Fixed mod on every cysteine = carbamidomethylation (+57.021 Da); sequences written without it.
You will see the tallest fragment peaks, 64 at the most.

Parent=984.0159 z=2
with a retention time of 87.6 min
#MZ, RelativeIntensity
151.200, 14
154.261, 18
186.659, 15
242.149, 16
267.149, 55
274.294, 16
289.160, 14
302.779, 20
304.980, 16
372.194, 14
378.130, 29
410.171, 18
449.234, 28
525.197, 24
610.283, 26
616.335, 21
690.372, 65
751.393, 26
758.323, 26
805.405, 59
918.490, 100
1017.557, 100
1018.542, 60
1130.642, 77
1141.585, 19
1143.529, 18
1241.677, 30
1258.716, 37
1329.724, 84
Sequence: FFDDLAQLVLDLQSGSAK (90%)
PTMs: none; Formula: C89H139N21O29; Cleavages seen: 8 of 17; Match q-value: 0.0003; Taxon: Drosophila melanogaster; Observed mass: 1966.017 Da
Marked peaks: y10 at 1017.56 | y9 at 918.49 | y11 at 1130.64 | y7 at 690.37 | y8 at 805.41 | a2 at 267.15 | y12-NH3 at 1241.68 | int(FDD) at 378.13 | y5 at 449.23 | b4 at 525.20 | b3 at 410.17 | int(QL) at 242.15

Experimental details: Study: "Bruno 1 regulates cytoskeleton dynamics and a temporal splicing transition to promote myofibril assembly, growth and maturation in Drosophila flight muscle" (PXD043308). Sample source (organism): Drosophila melanogaster. Sample conditions: material: flight muscle. Proteins were subjected to digestion with trypsin. Recorded with HCD fragmentation (instrument: Q Exactive HF).